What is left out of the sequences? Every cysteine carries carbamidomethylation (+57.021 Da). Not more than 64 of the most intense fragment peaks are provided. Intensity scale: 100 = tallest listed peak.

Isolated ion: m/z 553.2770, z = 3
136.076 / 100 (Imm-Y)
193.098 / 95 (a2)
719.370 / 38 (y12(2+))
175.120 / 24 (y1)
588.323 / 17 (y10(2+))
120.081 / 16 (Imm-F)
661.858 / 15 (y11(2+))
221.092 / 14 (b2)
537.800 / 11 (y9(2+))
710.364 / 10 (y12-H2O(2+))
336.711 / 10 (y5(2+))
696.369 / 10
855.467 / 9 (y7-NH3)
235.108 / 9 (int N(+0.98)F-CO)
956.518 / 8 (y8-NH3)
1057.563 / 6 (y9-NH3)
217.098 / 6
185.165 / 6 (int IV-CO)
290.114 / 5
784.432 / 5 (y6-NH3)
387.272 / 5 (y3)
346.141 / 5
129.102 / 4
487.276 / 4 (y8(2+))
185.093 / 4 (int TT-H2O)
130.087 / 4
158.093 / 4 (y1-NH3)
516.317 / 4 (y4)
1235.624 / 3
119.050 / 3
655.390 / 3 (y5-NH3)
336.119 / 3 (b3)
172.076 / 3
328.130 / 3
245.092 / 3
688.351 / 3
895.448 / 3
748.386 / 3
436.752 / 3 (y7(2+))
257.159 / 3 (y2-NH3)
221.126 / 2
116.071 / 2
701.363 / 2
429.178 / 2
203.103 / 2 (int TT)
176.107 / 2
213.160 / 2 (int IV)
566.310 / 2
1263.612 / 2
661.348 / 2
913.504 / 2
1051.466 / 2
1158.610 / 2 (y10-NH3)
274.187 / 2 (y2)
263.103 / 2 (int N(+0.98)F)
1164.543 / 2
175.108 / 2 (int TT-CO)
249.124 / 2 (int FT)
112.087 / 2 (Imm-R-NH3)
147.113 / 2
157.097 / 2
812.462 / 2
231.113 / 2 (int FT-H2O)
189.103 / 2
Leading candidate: GYN(+0.98)FTTTAEREIVR - 0.99
Calculated mass: 1656.8107 Da; Share of listed intensity explained: 83%; Taxon: Homo sapiens; Residues whose order the peaks leave open: G1-Y2, A8-E9

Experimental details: The material is from Homo sapiens. Sample details: material: fibroblast cells; treatment: interleukin 1-beta; extract: nuclear protein fraction; method: data-dependent LC-MS/MS, Q Exactive, label-free. Digestion was done with trypsin. The fragmentation method was HCD.